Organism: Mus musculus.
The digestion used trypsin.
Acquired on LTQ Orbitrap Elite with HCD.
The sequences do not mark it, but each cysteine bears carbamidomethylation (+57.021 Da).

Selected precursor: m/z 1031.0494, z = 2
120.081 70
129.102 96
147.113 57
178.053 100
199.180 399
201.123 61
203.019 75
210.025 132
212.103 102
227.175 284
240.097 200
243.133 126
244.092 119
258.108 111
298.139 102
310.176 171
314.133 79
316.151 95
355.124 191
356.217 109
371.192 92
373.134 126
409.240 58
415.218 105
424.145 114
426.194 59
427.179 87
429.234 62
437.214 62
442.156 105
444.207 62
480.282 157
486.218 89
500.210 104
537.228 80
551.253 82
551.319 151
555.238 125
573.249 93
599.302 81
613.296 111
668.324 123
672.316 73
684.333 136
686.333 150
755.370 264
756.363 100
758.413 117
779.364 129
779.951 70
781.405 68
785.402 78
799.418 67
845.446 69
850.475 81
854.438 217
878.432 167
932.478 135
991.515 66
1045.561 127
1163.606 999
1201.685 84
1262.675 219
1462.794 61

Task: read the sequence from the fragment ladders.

From precursor m/z 1031.0494 and charge 2+, the neutral mass comes to 2060.084 Da.

In the y series, reading runs from the C-terminus and begins at water plus a proton (19.018):
y1 147.113: +128.095 = K
y2 310.176: +163.063 = Y
y3 409.240: +99.064 = V
y4 480.282: +71.042 = A
y5 551.319: +71.037 = A
y7 850.475: +299.156 = a mass that would fit L/I + W
y? 1163.606: +313.131 = an unassigned stretch
y? 1262.675: +99.069 = V
y? 1462.794: +200.119 = a mass that would fit L/I + S, or T + V
From the end of the y ladder to the whole peptide (MH+): 598.30 = an unassigned stretch

b series, read from the N-terminus, beginning at a proton (1.007):
b2 227.175: +226.168 = tentatively L/I + L/I
b3 356.217: +129.042 = E
b5 599.302: +243.085 = a mass that would fit D + Q, or E + N, or G + W
b6 686.333: +87.031 = S
b7 799.418: +113.085 = L/I

Putting the steps together: [gap 226.168]E[gap 243.085]SLV[gap 313.131][gap 299.156]AAVYK. This is not a full sequence. Any L could be I.

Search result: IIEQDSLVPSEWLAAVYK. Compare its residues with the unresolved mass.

Gap 226.168 -> II (226.168)
Gap 243.085 -> QD (243.086)
Gap 313.131 -> PSE (313.127)
Gap 299.156 -> WL (299.163)
Peptide mass: 2060.083 Da (calculated).

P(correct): 99%
Explained peaks: 129.102: y1-H2O; 147.113: y1; 199.180: a2; 227.175: b2; 298.139: internal DSL-H2O; 310.176: y2; 314.133: internal PSE; 316.151: internal DSL; 355.124: internal EQD-H2O; 356.217: b3; 371.192: internal IEQ; 373.134: internal EQD; 409.240: y3; 415.218: internal DSLV; 444.207: internal QDSL; 480.282: y4; 486.218: internal IEQD; 500.210: internal PSEW; 551.319: y5; 599.302: b5; 613.296: internal PSEWL; 668.324: b6-H2O; 684.333: internal PSEWLA; 686.333: b6; 781.405: b7-H2O; 799.418: b7; 850.475: y7; 1163.606: y10; 1262.675: y11; 1462.794: y13